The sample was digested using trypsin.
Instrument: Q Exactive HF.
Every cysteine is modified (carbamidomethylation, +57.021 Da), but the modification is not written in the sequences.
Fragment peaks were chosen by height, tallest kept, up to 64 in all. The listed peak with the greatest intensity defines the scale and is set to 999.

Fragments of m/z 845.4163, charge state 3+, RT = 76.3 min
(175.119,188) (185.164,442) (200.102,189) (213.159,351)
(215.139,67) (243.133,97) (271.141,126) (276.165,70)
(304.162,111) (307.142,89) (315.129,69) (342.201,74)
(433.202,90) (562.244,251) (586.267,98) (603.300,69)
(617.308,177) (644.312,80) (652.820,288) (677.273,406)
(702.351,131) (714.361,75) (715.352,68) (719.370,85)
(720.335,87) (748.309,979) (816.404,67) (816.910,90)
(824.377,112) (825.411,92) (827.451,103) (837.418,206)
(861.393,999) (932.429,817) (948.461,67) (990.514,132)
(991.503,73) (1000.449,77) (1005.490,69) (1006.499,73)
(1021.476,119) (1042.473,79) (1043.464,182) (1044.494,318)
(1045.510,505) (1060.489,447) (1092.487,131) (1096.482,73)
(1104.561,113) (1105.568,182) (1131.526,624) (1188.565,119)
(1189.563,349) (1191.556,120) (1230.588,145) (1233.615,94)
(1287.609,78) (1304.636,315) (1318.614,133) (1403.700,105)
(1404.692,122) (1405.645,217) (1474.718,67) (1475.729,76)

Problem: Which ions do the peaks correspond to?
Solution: y1 +R (175.119), y2 +E (304.162), y3 +E (433.202), y4 +E (562.244), y5 +D (677.273), y6 +A (748.309), y7 +I (861.393), y8 +A (932.429), y9 +Q (1060.489), y10 +A (1131.526), y11 +V (1230.588), b2 +LV (213.159), b3 +E (342.201), b5 +DE (586.267), b6 +K (714.361), b7 +L (827.451), b8 +Y (990.514), b9 +N (1104.561), b10++ +E (617.308), b11 +A (1304.636), b11++ (652.820), b12 +V (1403.700), b12++ (702.351), b15++ +AQA (837.418), y9-H2O (1042.473), y9-NH3 (1043.464), b11-NH3 (1287.609), b11-NH3++ (644.312), a2 (185.164), AQ internal (200.102), AQA internal (271.141), NEA internal (315.129), b12 isotope (1404.692)

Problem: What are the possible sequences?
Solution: LVEDEKLYNEAVAQAIADEEER
Est. probability: 0.99
Lower-ranked matches: none found

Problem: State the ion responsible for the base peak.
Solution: The peak at m/z 861.393 is assigned to y7, which represents the last 7 residues (IADEEER), charge 1+.

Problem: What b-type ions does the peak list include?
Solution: b2, b3, b5, b6, b7, b8, b9, b10, b11, b12 and b15.

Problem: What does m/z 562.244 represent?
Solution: m/z 562.244 is assigned as y4, that is, the last 4 residues (EEER), charge 1+.